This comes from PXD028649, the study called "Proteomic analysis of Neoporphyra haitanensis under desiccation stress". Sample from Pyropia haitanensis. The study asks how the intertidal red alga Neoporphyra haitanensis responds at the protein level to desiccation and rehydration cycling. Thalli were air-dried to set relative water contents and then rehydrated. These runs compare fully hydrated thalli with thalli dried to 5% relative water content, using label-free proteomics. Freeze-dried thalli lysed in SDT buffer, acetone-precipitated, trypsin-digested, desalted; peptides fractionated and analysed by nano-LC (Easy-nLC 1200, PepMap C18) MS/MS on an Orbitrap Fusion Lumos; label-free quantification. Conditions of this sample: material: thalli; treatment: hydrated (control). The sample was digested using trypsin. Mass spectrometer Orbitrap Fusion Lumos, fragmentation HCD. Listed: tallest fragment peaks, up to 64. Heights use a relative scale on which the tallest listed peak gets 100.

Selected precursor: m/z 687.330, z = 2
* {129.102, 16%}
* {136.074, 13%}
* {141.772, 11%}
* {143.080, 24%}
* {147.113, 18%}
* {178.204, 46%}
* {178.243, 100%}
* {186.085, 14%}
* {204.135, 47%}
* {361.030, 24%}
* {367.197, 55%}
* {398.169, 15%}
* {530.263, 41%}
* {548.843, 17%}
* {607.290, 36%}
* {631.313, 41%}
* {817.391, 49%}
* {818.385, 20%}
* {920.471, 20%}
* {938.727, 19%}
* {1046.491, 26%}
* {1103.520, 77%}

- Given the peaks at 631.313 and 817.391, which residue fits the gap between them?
  Subtraction gives 186.078, which matches the residue mass of tryptophan (W) (186.079).

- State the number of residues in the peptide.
  Residue count: 12.

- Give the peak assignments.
  147.113: y1+, 204.135: y2+, 367.197: y3+, 530.263: y4+, 631.313: y5+, 817.391: y6+, 1046.491: y8+, 1103.520: y9+, 143.080: b2+, 129.102: y1-H2O+, 607.290: y10-H2O++, 136.074: imm(Y)

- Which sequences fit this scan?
  AAQGTQWTYYGK [very high]

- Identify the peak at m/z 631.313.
  The peak at m/z 631.313 is assigned to y5+, which represents the last 5 residues (TYYGK), charge 1+.